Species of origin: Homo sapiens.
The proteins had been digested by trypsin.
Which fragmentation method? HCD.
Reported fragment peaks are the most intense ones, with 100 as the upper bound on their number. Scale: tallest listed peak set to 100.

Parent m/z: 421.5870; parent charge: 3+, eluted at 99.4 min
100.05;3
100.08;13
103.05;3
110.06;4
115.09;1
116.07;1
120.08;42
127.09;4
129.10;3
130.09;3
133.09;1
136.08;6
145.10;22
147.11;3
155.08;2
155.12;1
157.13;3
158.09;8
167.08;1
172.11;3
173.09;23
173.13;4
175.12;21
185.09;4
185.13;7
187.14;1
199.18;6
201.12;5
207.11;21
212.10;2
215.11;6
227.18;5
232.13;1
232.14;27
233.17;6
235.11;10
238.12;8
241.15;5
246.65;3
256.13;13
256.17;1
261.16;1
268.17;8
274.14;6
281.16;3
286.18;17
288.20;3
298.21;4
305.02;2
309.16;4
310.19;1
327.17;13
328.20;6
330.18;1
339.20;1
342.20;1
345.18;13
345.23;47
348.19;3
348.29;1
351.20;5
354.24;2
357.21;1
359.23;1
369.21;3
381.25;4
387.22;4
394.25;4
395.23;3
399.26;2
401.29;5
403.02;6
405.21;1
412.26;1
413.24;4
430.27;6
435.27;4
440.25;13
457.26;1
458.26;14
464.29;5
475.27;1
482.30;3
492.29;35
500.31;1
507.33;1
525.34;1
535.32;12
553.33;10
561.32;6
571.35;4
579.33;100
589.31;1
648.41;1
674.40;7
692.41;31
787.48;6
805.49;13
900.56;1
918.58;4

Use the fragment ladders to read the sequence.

Taking the precursor at m/z 421.5870 with its charge of 3+, we get a neutral mass of 1261.739 Da.

With water plus a proton (19.018) as the starting point, the y ladder from the C-terminus reads:
y1 175.12: +156.10 = R
y2 232.14: +57.02 = G
y3 345.23: +113.09 = L/I
y4 492.29: +147.06 = F
y5 579.33: +87.04 = S
y6 692.41: +113.08 = L/I
y7 805.49: +113.08 = L/I
y8 918.58: +113.09 = L/I
MH+ - last y ion: 344.17 = a gap, not read here

The b-ion series, read from the N-terminus, with a start of 1.007 (one proton):
b2 173.09: +172.08 = a gap consistent with A + T
b3 274.14: +101.05 = T
b4 345.18: +71.04 = A
b5 458.26: +113.08 = L/I
b6 571.35: +113.09 = L/I

These singly charged ions give only part of the sequence: <gap 172.08>TALLLSFLGR. Read L as L or I.

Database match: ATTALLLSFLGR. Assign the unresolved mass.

172.08: AT, 172.085 by calculation
Whole peptide: calculated 1261.739 Da, measured 1261.739.

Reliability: secure, 99%
Fragment assignments:
175.12	y1
232.14	y2
345.23	y3
492.29	y4
246.65	y4²⁺
579.33	y5
692.41	y6
805.49	y7
918.58	y8
173.09	b2
274.14	b3
345.18	b4
458.26	b5
571.35	b6
158.09	y1-NH3
215.11	y2-NH3
328.20	y3-NH3
475.27	y4-NH3
561.32	y5-H2O
281.16	y5-H2O²⁺
674.40	y6-H2O
787.48	y7-H2O
394.25	y7-H2O²⁺
900.56	y8-H2O
155.08	b2-H2O
256.13	b3-H2O
327.17	b4-H2O
440.25	b5-H2O
553.33	b6-H2O
145.10	a2
430.27	a5
157.13	AL-CO internal
173.13	LS-CO internal
185.13	AL internal
199.18	LL-CO internal
201.12	LS internal
207.11	SF-CO internal
227.18	LL internal
233.17	FL-CO internal
235.11	SF internal
261.16	FL internal
268.17	TAL-H2O internal
286.18	TAL internal
298.21	ALL internal
330.18	LSF-H2O internal
348.19	LSF internal
387.22	TTAL internal
399.26	TALL internal
405.21	SFLG internal
120.08	F immonium